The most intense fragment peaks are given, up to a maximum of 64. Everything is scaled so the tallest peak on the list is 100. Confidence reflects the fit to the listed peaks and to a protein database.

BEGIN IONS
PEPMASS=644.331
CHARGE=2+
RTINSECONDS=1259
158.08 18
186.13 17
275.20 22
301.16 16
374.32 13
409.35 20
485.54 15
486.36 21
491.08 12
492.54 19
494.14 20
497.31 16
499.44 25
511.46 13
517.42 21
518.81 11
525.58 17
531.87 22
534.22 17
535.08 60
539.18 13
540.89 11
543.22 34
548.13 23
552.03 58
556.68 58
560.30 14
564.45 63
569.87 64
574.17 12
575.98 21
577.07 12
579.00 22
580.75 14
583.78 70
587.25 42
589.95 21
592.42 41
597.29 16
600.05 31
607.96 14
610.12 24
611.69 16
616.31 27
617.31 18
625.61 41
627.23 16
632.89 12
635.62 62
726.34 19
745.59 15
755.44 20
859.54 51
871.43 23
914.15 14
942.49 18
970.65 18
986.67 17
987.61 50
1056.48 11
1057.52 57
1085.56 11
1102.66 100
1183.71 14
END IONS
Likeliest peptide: NADQNEELVKK, 80% or NADQNEEIVKK, 20%
Marked peaks (best match):
mz,ion
275.20,y2
374.32,y3
616.31,y5
745.59,y6
859.54,y7
987.61,y8
1102.66,y9
552.03,y9^2
587.25,y10^2
186.13,b2
301.16,b3
543.22,b5
1085.56,y9-NH3
158.08,a2
635.62,precursor-H2O^2

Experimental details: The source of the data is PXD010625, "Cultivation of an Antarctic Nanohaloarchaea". Cleavage enzyme: trypsin. Spectra were acquired on Orbitrap Fusion Lumos. Fragments were measured at unit resolution, so match them within 0.5 m/z.